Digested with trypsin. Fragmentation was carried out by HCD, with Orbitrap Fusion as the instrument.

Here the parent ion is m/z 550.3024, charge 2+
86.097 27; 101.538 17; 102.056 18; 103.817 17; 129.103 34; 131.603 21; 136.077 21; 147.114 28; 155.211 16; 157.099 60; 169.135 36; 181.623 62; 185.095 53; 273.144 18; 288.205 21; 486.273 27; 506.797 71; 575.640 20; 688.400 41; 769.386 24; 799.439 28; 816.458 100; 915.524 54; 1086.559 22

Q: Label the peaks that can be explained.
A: {"147.114": "y1 +K", "688.400": "y6", "816.458": "y7 +Q", "915.524": "y8 +V", "506.797": "y9++ +P", "185.095": "b2 +SP", "769.386": "b7", "129.103": "y1-H2O", "799.439": "y7-NH3", "157.099": "a2", "86.097": "imm L/I", "102.056": "imm E"}

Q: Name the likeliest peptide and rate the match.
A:
#1 SPVQDLELAK (99%)

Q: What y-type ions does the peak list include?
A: y1, y6, y7, y8 and y9.

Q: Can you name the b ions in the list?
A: b2 and b7.

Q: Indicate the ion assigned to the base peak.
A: Ion y7 is the peak at m/z 816.458: the last 7 residues (QDLELAK), charge 1+.